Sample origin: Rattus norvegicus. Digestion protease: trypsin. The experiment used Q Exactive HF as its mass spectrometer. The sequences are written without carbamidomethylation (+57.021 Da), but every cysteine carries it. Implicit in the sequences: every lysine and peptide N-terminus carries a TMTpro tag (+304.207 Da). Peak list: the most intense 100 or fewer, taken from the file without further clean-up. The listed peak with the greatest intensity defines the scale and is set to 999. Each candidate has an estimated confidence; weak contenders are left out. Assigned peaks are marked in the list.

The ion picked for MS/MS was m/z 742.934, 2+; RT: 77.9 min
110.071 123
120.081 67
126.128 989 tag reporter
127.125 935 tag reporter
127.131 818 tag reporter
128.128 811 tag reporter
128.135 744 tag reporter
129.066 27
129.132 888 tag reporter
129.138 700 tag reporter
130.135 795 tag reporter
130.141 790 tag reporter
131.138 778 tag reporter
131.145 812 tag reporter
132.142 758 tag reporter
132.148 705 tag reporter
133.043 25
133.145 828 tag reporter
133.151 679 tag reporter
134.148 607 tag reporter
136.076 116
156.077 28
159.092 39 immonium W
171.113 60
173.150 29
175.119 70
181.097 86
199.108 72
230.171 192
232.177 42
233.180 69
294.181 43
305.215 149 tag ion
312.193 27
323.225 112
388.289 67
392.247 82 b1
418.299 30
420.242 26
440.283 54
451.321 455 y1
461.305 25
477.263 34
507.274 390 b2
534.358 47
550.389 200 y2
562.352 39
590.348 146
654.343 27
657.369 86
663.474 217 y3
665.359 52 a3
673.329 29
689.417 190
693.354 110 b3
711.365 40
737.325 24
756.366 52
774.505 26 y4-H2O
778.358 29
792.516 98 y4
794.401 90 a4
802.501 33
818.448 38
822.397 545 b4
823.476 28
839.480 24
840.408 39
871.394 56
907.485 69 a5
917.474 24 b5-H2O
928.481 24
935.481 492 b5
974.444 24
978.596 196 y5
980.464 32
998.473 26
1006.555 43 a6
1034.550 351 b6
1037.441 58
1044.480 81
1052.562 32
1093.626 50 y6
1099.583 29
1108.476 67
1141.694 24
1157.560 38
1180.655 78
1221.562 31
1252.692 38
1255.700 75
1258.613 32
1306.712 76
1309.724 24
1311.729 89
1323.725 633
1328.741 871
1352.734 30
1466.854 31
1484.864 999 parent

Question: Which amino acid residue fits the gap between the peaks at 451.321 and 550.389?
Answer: A difference of 99.068 is observed; it matches valine (V), residue mass 99.068.

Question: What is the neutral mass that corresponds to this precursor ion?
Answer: A neutral mass of 1483.853 Da follows from (m/z − 1.00728) × 2.

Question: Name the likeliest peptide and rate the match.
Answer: SDWELVK (0.99)

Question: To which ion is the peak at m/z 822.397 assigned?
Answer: Ion: b4. m/z: 822.397. Corresponds to the first 4 residues (SDWE), charge 1+.

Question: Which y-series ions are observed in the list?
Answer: y1, y2, y3, y4, y5 and y6.

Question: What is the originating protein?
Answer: Sortilin-related VPS10 domain containing receptor 2 (Sorcs2, D3ZW09), residues 637 to 643.